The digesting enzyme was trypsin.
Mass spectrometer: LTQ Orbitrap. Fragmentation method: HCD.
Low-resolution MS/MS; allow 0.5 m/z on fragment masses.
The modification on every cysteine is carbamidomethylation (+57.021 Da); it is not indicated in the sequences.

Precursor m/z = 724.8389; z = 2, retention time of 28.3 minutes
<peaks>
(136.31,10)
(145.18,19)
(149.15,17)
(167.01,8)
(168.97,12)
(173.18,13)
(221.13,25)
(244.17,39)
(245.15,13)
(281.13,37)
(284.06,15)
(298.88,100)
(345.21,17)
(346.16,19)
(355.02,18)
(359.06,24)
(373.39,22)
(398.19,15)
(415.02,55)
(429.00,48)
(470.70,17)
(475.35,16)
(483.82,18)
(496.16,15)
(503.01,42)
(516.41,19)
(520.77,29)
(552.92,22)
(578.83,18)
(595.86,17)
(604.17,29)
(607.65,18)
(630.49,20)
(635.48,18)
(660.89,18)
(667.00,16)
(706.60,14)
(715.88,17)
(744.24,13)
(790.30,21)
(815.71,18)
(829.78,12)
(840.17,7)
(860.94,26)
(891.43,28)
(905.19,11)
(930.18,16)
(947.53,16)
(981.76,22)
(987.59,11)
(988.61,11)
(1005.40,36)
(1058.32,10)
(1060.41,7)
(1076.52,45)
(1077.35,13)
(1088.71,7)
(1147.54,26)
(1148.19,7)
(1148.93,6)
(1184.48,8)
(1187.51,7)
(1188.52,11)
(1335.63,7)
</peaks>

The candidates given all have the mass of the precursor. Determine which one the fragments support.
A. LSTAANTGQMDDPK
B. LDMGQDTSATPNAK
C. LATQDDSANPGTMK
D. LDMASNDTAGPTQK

A: LSTAANTGQMDDPK. Ion matches (b and y): 11 for A, 3 for B, 1 for C and 1 for D.

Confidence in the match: 99%
Explained peaks:
173.18	a2
244.17	y2
345.21	a4
359.06	y3
503.01	y9^2
715.88	parent-H2O^2
790.30	y7
891.43	y8
1005.40	y9
1076.52	y10
1077.35	y10 M+1
1147.54	y11
1187.51	b12-H2O
1188.52	b12-NH3
1335.63	y13